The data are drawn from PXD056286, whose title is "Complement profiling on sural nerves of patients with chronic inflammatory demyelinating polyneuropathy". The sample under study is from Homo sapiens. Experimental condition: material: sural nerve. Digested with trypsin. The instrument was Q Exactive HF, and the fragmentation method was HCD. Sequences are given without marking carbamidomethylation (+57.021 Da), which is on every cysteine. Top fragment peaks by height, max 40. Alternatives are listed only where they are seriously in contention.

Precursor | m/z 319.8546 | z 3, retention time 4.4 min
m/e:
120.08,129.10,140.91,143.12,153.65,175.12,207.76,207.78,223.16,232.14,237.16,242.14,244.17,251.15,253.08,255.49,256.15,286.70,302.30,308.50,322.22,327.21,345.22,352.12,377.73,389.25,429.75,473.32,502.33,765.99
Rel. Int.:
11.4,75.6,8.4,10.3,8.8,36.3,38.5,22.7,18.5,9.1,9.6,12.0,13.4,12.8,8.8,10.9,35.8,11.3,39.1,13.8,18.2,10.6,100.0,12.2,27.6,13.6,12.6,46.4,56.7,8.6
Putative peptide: NAEAVKGLR (99%)
Modifications: none | Precursor mass error: +1.7 ppm | Matched intensity: 35% | Bonds covered: 5 of 8 | Measured neutral mass: 956.542 Da | Order not shown by the fragments: N1-E3, G7-L8
Identified fragments: [(345.22, "y3"), (473.32, "y4"), (175.12, "y1"), (377.73, "y7-H2O²⁺"), (322.22, "y6²⁺"), (286.70, "y5²⁺"), (237.16, "y4²⁺")]